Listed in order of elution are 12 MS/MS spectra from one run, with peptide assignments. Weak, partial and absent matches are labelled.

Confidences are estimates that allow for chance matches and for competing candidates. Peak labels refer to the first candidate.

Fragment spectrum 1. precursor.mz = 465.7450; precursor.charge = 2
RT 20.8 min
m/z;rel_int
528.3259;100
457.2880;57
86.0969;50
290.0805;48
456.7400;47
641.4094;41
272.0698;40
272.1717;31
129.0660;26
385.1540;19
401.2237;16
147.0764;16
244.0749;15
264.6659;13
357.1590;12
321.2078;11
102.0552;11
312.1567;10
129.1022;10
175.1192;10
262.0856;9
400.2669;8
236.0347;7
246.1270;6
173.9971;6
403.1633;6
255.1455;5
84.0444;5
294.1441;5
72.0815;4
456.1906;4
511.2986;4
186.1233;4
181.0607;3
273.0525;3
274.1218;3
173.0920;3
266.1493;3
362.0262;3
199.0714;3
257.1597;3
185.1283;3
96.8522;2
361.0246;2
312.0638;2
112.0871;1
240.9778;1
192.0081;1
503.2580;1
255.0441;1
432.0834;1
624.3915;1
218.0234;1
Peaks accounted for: 175.12 [y1 +R] | 272.17 [y2 +P] | 400.27 [y3 +K] | 457.29 [y4 +G] | 528.33 [y5 +A] | 264.67 [y5++] | 641.41 [y6 +I] | 321.21 [y6++] | 401.22 [y7++ +C(cam)] | 290.08 [b2 +EC(cam)] | 403.16 [b3 +I] | 255.15 [y2-NH3] | 511.30 [y5-NH3] | 272.07 [b2-H2O] | 385.15 [b3-H2O] | 456.19 [b4-H2O] | 102.06 [a1] | 262.09 [a2] | 456.74 [parent-H2O++] | 129.07 [int(AG)] | 185.13 [int(IA)] | 186.12 [int(GK)] | 246.13 [int(C(cam)I-CO)] | 257.16 [int(AGK)] | 274.12 [int(C(cam)I)] | 84.04 [E-H2O immonium] | 86.10 [L/I immonium] | 112.09 [R-NH3 immonium]
Ranked matches:
* EC(cam)IAGKPR (99%)
Cleavages seen: 7 of 7
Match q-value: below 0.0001
Residues whose order the peaks leave open: none

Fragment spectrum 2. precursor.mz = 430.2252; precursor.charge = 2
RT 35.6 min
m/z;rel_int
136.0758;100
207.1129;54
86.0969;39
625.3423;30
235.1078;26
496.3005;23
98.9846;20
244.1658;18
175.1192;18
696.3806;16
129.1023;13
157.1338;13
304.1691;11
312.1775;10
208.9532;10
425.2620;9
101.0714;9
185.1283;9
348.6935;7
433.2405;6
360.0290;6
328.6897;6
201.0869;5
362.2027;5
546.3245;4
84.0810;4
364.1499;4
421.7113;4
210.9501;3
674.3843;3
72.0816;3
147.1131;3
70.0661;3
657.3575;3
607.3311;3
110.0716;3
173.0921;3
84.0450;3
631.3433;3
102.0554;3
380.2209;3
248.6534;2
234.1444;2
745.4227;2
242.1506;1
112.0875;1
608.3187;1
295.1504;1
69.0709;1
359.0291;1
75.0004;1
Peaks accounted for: 175.12 [y1 +R] | 312.18 [y2 +H] | 425.26 [y3 +L] | 496.30 [y4 +A] | 248.65 [y4++] | 625.34 [y5 +E] | 696.38 [y6 +A] | 348.69 [y6++] | 235.11 [b2 +YA] | 364.15 [b3 +E] | 295.15 [y2-NH3] | 607.33 [y5-H2O] | 608.32 [y5-NH3] | 304.17 [y5-H2O++] | 207.11 [a2] | 421.71 [parent-NH3++] | 157.13 [int(AL-CO)] | 173.09 [int(AE-CO)] | 185.13 [int(AL)] | 201.09 [int(AE)] | 84.05 [E-H2O immonium] | 86.10 [L/I immonium] | 102.06 [E immonium] | 110.07 [H immonium] | 112.09 [R-NH3 immonium] | 136.08 [Y immonium]
Ranked matches:
* YAEALHR (99%)
Cleavages seen: 6 of 6
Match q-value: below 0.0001
Residues whose order the peaks leave open: none

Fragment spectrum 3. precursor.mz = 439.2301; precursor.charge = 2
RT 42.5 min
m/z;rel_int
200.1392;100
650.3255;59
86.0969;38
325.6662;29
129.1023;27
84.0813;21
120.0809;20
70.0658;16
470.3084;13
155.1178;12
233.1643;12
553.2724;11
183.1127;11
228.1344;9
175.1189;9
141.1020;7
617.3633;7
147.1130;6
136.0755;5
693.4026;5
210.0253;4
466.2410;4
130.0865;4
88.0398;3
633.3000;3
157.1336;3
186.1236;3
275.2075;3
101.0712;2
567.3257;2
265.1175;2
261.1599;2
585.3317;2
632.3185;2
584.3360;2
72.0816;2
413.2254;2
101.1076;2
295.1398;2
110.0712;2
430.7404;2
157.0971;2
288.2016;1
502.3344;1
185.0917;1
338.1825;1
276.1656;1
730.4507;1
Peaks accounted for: 175.12 [y1 +R] | 338.18 [y2 +Y] | 466.24 [y3 +Q] | 553.27 [y4 +S] | 650.33 [y5 +P] | 325.67 [y5++] | 228.13 [b2 +NI] | 632.32 [y5-H2O] | 633.30 [y5-NH3] | 200.14 [a2] | 157.10 [int(PS-CO)] | 185.09 [int(PS)] | 70.07 [P immonium] | 86.10 [L/I immonium] | 101.07 [Q immonium] | 136.08 [Y immonium]
Ranked matches:
* NIPSQYR (99%)
Cleavages seen: 5 of 6
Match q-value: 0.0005
Residues whose order the peaks leave open: N1-I2

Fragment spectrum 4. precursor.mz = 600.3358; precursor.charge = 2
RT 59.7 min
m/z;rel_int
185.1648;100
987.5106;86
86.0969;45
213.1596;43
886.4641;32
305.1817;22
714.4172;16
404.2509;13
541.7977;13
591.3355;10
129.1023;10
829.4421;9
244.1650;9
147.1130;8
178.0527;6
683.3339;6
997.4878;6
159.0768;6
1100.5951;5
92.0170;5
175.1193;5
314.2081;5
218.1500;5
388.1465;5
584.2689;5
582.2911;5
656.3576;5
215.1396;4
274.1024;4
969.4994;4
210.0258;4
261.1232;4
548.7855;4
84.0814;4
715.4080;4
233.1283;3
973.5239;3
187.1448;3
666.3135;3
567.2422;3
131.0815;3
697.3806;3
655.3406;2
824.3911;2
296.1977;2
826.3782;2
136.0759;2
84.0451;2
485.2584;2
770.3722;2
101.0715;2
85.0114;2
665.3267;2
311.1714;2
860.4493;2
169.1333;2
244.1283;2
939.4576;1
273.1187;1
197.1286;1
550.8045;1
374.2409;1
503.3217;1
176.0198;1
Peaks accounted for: 147.11 [y1 +K] | 218.15 [y2 +A] | 305.18 [y3 +S] | 404.25 [y4 +V] | 503.32 [y5 +V] | 714.42 [y7 +NP] | 829.44 [y8 +D] | 886.46 [y9 +G] | 987.51 [y10 +T] | 1100.60 [y11 +L] | 550.80 [y11++] | 213.16 [b2 +VL] | 314.21 [b3 +T] | 129.10 [y1-H2O] | 969.50 [y10-H2O] | 485.26 [y10-H2O++] | 541.80 [y11-H2O++] | 296.20 [b3-H2O] | 582.29 [b6-H2O] | 185.16 [a2] | 591.34 [parent-H2O++] | 131.08 [int(TG-CO)] | 159.08 [int(TG)] | 169.13 [int(PV-CO)] | 187.14 [int(LT-CO)] | 197.13 [int(PV)] | 215.14 [int(LT)] | 274.10 [int(TGD)] | 311.17 [int(NPV)] | 388.15 [int(TGDN)] | 84.08 [K-NH3 immonium] | 86.10 [L/I immonium]
Ranked matches:
* VLTGDNPVVSAK (99%)
Cleavages seen: 10 of 11
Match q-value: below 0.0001
Residues whose order the peaks leave open: N6-P7

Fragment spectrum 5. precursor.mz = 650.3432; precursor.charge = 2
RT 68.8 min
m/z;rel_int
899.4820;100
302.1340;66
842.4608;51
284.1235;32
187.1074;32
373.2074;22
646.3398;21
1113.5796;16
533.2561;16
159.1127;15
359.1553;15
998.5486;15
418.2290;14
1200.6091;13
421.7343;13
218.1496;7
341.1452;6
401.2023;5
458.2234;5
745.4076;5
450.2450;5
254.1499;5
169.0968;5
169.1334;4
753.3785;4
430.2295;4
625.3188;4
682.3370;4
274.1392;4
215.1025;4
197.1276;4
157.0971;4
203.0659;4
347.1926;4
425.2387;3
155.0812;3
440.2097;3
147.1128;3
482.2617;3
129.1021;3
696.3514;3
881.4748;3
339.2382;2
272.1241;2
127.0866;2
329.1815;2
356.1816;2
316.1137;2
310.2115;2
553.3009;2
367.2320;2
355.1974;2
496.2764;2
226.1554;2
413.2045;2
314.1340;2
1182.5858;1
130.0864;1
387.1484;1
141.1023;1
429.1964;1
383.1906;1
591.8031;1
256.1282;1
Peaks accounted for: 147.11 [y1 +K] | 218.15 [y2 +A] | 347.19 [y3 +E] | 418.23 [y4 +A] | 533.26 [y5 +D] | 646.34 [y6 +I] | 745.41 [y7 +V] | 373.21 [y7++] | 842.46 [y8 +P] | 421.73 [y8++] | 899.48 [y9 +G] | 450.25 [y9++] | 998.55 [y10 +V] | 1113.58 [y11 +D] | 1200.61 [y12 +S] | 187.11 [b2 +VS] | 302.13 [b3 +D] | 401.20 [b4 +V] | 458.22 [b5 +G] | 129.10 [y1-H2O] | 130.09 [y1-NH3] | 329.18 [y3-H2O] | 881.47 [y9-H2O] | 591.80 [y12-H2O++] | 169.10 [b2-H2O] | 284.12 [b3-H2O] | 383.19 [b4-H2O] | 440.21 [b5-H2O] | 159.11 [a2] | 274.14 [a3] | 430.23 [a5] | 127.09 [int(GP-CO)] | 155.08 [int(GP)] | 157.10 [int(VG)] | 169.13 [int(PV-CO)] | 197.13 [int(PV)] | 203.07 [int(SD)] | 215.10 [int(DV)] | 254.15 [int(VGP)] | 272.12 [int(DVG)] | 310.21 [int(PVI)] | 316.11 [int(DAE)] | 359.16 [int(SDVG)] | 367.23 [int(GPVI)] | 387.15 [int(DAEA)] | 425.24 [int(PVID)] | 429.20 [int(IDAE)] | 496.28 [int(PVIDA)] | 625.32 [int(PVIDAE)]
Ranked matches:
* VSDVGPVIDAEAK (99%)
Cleavages seen: 12 of 12
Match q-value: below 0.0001
Residues whose order the peaks leave open: none

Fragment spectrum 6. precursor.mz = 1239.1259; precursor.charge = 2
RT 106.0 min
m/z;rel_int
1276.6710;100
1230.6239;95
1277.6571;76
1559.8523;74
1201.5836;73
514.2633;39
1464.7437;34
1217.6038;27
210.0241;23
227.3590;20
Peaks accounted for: 1276.67 [y12] | 1559.85 [y15 +LAV] | 514.26 [b4] | 1201.58 [b11] | 1230.62 [parent-NH3++]
Ranked matches:
* IERDSMGELAVPATALYGAQTQR (60%)
* other (40%)

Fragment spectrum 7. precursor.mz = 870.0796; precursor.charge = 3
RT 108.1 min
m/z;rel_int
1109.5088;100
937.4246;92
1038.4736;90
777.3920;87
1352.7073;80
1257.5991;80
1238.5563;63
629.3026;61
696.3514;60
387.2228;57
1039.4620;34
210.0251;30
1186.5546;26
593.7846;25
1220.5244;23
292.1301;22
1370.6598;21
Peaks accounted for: 777.39 [y7] | 937.42 [y8 +C(cam)] | 1038.47 [y9 +T] | 1109.51 [y10 +A] | 1238.56 [y11 +E] | 696.35 [b6] | 1186.55 [b10] | 593.78 [b10++] | 1257.60 [b11 +A] | 629.30 [b11++]
Ranked matches:
* MKADIHPTYEAIEATC(cam)SC(cam)GNVIK (90%)
Cleavages seen: 8 of 22
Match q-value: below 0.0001
Residues whose order the peaks leave open: M1-H6, P7-E10, S17-K23

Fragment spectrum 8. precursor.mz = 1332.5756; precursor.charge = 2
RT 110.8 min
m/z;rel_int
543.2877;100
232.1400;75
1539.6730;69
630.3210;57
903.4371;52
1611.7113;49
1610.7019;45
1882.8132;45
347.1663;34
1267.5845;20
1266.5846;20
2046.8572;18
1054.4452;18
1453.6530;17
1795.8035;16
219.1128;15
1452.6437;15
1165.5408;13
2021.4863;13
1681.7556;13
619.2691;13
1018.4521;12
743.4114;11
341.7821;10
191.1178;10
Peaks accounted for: 232.14 [y2 +GR] | 347.17 [y3 +D] | 543.29 [y5 +PV] | 630.32 [y6 +S] | 743.41 [y7 +L] | 903.44 [y8 +C(cam)] | 1018.45 [y9 +D] | 1165.54 [y10 +F] | 1266.58 [y11 +T] | 1452.64 [y13 +GE] | 1539.67 [y14 +S] | 1610.70 [y15 +A] | 1681.76 [y16 +A] | 2046.86 [y19 +YSD] | 219.11 [b2 +AF] | 1054.45 [b10] | 191.12 [a2] | 1267.58 [y11 iso1] | 1453.65 [y13 iso1] | 1611.71 [y15 iso1]
Ranked matches:
* AFVNGEYSDAASGETFDC(cam)LSPVDGR (99%)
Cleavages seen: 15 of 24
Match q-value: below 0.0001
Residues whose order the peaks leave open: A1-F2, V3-E6, Y7-D9, G13-E14, P21-V22, G24-R25

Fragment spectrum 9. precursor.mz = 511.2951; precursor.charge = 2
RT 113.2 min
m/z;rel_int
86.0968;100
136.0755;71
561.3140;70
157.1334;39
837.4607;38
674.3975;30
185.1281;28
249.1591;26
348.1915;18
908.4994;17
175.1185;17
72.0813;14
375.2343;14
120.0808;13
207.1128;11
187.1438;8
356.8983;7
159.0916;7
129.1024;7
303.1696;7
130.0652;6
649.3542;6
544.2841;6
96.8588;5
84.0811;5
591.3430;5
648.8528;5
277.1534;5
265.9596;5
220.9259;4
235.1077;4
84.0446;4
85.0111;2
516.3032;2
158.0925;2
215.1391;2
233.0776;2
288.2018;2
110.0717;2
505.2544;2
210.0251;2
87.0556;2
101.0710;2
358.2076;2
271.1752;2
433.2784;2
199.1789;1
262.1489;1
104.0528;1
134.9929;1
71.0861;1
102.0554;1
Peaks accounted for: 175.12 [y1 +R] | 288.20 [y2 +L] | 375.23 [y3 +S] | 561.31 [y4 +W] | 674.40 [y5 +I] | 837.46 [y6 +Y] | 908.50 [y7 +A] | 185.13 [b2 +LA] | 348.19 [b3 +Y] | 158.09 [y1-NH3] | 271.18 [y2-NH3] | 358.21 [y3-NH3] | 544.28 [y4-NH3] | 157.13 [a2] | 207.11 [int(AY-CO)] | 235.11 [int(AY)] | 249.16 [int(YI-CO)] | 277.15 [int(YI)] | 86.10 [L/I immonium] | 136.08 [Y immonium] | 159.09 [W immonium]
Ranked matches:
* LAYIWSLR (99%)
Cleavages seen: 7 of 7
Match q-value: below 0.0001
Residues whose order the peaks leave open: none

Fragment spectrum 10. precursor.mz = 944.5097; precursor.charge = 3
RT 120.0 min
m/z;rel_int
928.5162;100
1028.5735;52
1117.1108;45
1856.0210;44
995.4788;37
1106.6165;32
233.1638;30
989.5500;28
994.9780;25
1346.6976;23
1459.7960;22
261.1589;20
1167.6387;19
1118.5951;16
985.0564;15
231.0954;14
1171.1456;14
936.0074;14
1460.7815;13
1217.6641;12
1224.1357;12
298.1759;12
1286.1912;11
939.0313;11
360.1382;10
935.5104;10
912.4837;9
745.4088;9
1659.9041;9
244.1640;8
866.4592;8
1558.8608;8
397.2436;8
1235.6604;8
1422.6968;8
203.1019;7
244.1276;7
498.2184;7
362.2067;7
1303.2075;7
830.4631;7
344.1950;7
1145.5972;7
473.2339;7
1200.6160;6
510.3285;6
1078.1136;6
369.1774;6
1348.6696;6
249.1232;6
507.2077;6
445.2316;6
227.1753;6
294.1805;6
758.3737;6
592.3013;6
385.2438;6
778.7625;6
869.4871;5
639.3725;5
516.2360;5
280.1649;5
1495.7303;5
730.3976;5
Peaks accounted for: 294.18 [y2 +FK] | 989.55 [y8] | 1118.60 [y9 +E] | 1217.66 [y10 +V] | 1346.70 [y11 +E] | 1459.80 [y12 +I] | 730.40 [y12++] | 1558.86 [y13 +V] | 1659.90 [y14 +T] | 830.46 [y14++] | 1856.02 [y16 +PV] | 928.52 [y16++] | 985.06 [y17++ +I] | 1028.57 [y18++ +S] | 1078.11 [y19++ +V] | 1106.62 [y20++ +G] | 1171.15 [y21++ +E] | 1235.66 [y22++ +E] | 1286.19 [y23++ +T] | 261.16 [b2 +IF] | 362.21 [b3 +T] | 344.20 [b3-H2O] | 473.23 [b4-H2O] | 758.37 [b7-H2O] | 233.16 [a2] | 203.10 [int(TE-CO)] | 231.10 [int(TE)] | 244.13 [int(GVS)] | 249.12 [int(FT)] | 280.16 [int(SIP-H2O)] | 298.18 [int(SIP)] | 360.14 [int(TEE)] | 397.24 [int(VSIP)] | 507.21 [int(FTEE)] | 510.33 [int(PVTVI)] | 639.37 [int(PVTVIE)]
Ranked matches:
* IFTEEGVSIPVTVIEVEPNRVTQFK (99%)
Cleavages seen: 16 of 24
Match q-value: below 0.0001
Residues whose order the peaks leave open: I1-F2, P10-V11, P18-Q23, F24-K25

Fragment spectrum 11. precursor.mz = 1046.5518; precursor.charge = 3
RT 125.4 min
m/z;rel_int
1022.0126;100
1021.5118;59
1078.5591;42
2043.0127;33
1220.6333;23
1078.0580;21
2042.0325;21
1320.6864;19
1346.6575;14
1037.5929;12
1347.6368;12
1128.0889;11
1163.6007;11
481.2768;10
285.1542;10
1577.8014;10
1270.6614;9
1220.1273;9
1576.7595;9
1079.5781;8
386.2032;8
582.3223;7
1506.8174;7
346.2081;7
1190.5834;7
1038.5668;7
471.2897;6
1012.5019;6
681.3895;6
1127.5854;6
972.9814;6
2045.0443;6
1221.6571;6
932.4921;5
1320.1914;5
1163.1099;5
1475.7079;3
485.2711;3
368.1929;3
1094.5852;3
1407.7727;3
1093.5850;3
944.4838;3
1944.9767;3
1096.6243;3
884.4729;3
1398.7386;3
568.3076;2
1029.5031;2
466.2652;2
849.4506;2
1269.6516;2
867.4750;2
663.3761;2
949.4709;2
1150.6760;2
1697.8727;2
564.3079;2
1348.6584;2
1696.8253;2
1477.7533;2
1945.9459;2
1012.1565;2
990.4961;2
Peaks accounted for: 346.21 [y3 +AQK] | 990.50 [y8] | 1190.58 [y10 +AE] | 1346.66 [y12 +GV] | 1475.71 [y13 +E] | 1576.76 [y14 +T] | 944.48 [y17++ +PTL] | 1944.98 [y18 +G] | 972.98 [y18++] | 2042.03 [y19 +P] | 1021.51 [y19++] | 1078.06 [y20++ +L] | 1127.59 [y21++ +V] | 1163.11 [y22++ +A] | 1220.13 [y23++ +N] | 1269.65 [y24++ +V] | 1320.19 [y25++ +T] | 884.47 [b10] | 1096.62 [b12 +VL] | 1012.50 [y19-H2O++] | 481.28 [b6-H2O] | 582.32 [b7-H2O] | 681.39 [b8-H2O] | 285.15 [int(VNA)] | 386.20 [int(TVNA)] | 466.27 [int(PGPTL)] | 1022.01 [y19++ iso1] | 1078.56 [y20++ iso1] | 1128.09 [y21++ iso1] | 1220.63 [y23++ iso1]
Ranked matches:
* LAGTGVTVNAVLPGPTLTEGVAEMLREDAQK (99%)
Cleavages seen: 15 of 30
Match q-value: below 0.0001
Residues whose order the peaks leave open: L1-V6, P15-L17, G20-V21, A22-E23, M24-D28, A29-K31

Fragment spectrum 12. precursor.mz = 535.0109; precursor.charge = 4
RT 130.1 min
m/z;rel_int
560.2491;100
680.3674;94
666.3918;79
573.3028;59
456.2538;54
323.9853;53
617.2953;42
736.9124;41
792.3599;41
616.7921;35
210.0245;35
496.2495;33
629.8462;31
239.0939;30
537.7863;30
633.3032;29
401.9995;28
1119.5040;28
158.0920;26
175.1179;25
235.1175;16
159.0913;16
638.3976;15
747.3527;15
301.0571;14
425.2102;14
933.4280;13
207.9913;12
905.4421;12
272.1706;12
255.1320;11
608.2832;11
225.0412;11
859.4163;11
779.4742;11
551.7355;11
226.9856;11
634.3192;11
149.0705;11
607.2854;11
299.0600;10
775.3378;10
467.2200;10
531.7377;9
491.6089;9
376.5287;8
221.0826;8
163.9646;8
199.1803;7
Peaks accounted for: 175.12 [y1 +R] | 425.21 [y3 +YS] | 496.25 [y4 +A] | 633.30 [y5 +H] | 747.35 [y6 +N] | 933.43 [y7 +W] | 467.22 [y7++] | 531.74 [y8++ +E] | 1119.50 [y9 +G] | 560.25 [y9++] | 616.79 [y10++ +L] | 859.42 [y15++] | 792.36 [b8] | 905.44 [b9 +L] | 551.74 [y9-NH3++] | 608.28 [y10-NH3++] | 775.34 [b8-NH3] | 158.09 [a2] | 159.09 [W immonium] | 617.30 [y10++ iso1]
Ranked matches:
* NAPHTAAELLGEWNHAYSR (99%)
Cleavages seen: 11 of 18
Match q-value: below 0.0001
Residues whose order the peaks leave open: N1-H4, T5-E8, Y17-S18

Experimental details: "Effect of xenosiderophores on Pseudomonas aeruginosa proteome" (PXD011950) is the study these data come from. Species sampled: Pseudomonas aeruginosa PAO1. Recorded for this sample: strain: PAO1; material: cell lysate; medium: iron-starvation medium. Proteins were subjected to digestion with trypsin. These spectra were measured on Q Exactive.